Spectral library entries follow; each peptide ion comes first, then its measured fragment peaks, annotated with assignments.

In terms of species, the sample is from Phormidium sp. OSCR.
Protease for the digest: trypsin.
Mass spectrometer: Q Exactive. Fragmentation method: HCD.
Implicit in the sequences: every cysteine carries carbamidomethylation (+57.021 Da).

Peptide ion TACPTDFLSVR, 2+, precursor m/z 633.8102
89.071 1
90.001 1
96.904 3
101.071 7
102.055 1
103.828 2
103.834 4
110.071 1
116.016 6
120.081 8 imm F
127.086 1
129.102 2
133.032 1
133.035 1
133.043 100 imm C(cam)
133.058 1
136.076 10
143.118 1
145.097 18 a2
157.097 1
167.082 1
171.112 1 int. PT-CO
173.092 16 b2
173.129 7 int. LS-CO
175.118 13 y1
185.165 1
190.118 5
197.128 1
199.107 2 int. PT
200.104 2
201.123 4 int. LS
203.139 1
211.144 1
214.155 1
215.139 1
226.118 3
227.102 1
230.095 2 int. CP-CO
241.063 2
242.113 2
249.159 6
258.090 1 int. CP
271.140 1
274.187 2 y2
277.155 5
286.153 4
296.121 1 int. PTD-H2O
305.127 3 a3
314.135 2 int. PTD
333.122 11 b3
339.203 5
359.137 1 int. CPT
361.219 8 y3
387.224 7
456.153 1
457.139 2
467.752 10 y8^2
474.304 7 y4
520.277 1
538.762 9 y9-H2O^2
547.768 13 y9^2
621.371 18 y5
680.386 2
736.396 10 y6
779.449 1
818.422 2
819.427 6 y7-H2O
837.448 10 y7
847.432 2
888.460 1
889.462 2
890.458 4
916.479 3 y8-H2O
917.468 1 y8-NH3
934.497 76 y8
988.513 1
1094.519 5 y9
Probability correct: 99%

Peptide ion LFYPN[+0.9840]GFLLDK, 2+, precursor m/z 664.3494
96.905 5
100.499 4
101.071 9
102.055 4
104.053 2
110.071 5
119.049 2
120.081 64 imm F
127.087 5
129.066 2
129.102 20 y1-H2O
130.086 5 y1-NH3
136.076 89 imm Y
143.118 18
147.112 11 y1
155.081 6
157.133 7
159.091 11
169.133 8
171.112 10
173.128 2
175.087 3
175.119 12
183.113 4
183.149 7
185.092 2 int. PN[+0.9840]-CO
185.128 4
185.164 5
186.088 3
187.107 2
187.144 26
189.087 2
197.128 8
201.124 9 int. LD-CO
211.144 4
213.086 10 int. PN[+0.9840]
213.160 5
215.139 24
226.118 5
227.174 4 int. LL
229.118 4 int. LD
233.128 6
233.164 100 a2
235.107 14
237.123 19
242.149 9
245.113 6 y2-NH3
257.126 2
260.196 2
261.159 87 b2
262.138 8 y2
263.102 14
265.118 6
270.107 2 int. PN[+0.9840]G
272.171 3
276.167 9
283.143 4
284.124 5
322.139 9
328.223 12
343.125 10
355.197 4
375.224 5 y3
379.201 5
383.191 4
385.254 2
399.167 2
450.775 2
452.742 37 y8^2
488.308 5 y4
502.267 4
530.259 8 int. PN[+0.9840]GFL
533.795 2
534.275 7 y9^2
534.769 4
571.319 5
615.346 2
634.281 2
643.340 6 int. PN[+0.9840]GFLL
684.403 9
692.397 16 y6
753.357 3
758.365 15
776.378 4
783.468 4
806.367 6
807.422 25 y7
824.393 7
838.422 2
854.495 5
886.466 10 y8-H2O
893.402 12
900.544 18
904.476 75 y8
999.587 4
1049.530 2 b9-NH3
1063.479 6
1066.571 4
1067.539 9 y9
1112.676 4
Probability correct: 99%